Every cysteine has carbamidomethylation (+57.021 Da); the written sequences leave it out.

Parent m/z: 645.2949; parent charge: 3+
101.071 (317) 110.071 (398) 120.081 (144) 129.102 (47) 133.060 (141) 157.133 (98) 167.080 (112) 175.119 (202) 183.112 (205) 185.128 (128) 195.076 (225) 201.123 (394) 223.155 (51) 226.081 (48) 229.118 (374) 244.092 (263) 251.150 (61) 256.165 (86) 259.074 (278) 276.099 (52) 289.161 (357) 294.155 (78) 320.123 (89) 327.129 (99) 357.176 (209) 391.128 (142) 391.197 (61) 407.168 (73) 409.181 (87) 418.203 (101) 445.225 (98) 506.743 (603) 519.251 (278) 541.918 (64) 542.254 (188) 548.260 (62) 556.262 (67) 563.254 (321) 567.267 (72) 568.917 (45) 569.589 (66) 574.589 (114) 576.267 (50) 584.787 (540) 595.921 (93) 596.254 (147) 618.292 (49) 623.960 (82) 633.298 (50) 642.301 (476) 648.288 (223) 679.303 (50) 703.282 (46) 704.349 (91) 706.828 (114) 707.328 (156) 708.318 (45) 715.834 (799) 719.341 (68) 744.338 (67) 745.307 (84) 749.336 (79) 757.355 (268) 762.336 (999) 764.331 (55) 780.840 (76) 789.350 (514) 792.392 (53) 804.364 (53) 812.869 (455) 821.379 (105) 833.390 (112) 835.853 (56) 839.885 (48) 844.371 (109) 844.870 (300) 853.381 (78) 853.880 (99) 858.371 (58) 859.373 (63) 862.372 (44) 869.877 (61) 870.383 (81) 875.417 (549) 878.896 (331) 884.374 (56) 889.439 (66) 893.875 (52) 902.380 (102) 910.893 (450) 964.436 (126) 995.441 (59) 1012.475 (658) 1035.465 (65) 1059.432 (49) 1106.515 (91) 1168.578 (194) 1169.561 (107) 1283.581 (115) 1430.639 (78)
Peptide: IDQM[+15.9949]FDGVHINETENR, firm
Modified residues: oxidation on M4
Precursor mass error: -0.4 ppm
Explained intensity: 67%
Bonds covered: 14 of 15
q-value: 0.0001
Precursor neutral mass: 1932.863 Da
Stretches of unproven order: G7-V8
Labelled peaks: 101.071 Q immonium | 110.071 H immonium | 120.081 F immonium | 175.119 y1 | 201.123 a2 | 223.155 internal HI-CO | 229.118 b2 | 244.092 internal DQ | 251.150 internal HI | 276.099 internal QM[+15.9949] | 289.161 y2 | 294.155 internal GVH | 320.123 internal FDG | 357.176 b3 | 391.128 internal DQM[+15.9949] | 409.181 internal DGVH | 418.203 y3 | 506.743 y8++ | 519.251 y4 | 584.787 y10++ | 623.960 precursor-CH4SO+++ | 633.298 y11-H2O++ | 642.301 y11++ | 648.288 y5 | 706.828 y12-H2O++ | 707.328 y12-H2O++ iso1 | 708.318 b12++ | 715.834 y12++ | 745.307 y6-NH3 | 757.355 y13-CH4SO++ | 762.336 y6 | 780.840 y13-NH3++ | 789.350 y13++ | 821.379 y14-CH4SO++ | 844.371 y14-H2O++ | 844.870 y14-NH3++ | 853.381 y14++ | 853.880 y14++ iso1 | 875.417 y7 | 878.896 y15-CH4SO++ | 902.380 y15-NH3++ | 910.893 y15++ | 1012.475 y8

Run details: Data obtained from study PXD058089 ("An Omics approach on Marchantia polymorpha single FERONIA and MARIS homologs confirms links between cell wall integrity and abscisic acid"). Sampled organism(s): Marchantia polymorpha. Sample details: run type: fraction series; material: thallus with rhizoids; pooled conditions: Tak-1, Tak-2, Mpfer-1, Mpmri-1; extract: strong cation exchange fractionation; fraction: SCX fraction 7. The digesting enzyme was trypsin. MS instrument: Q Exactive Plus | fragmentation: HCD.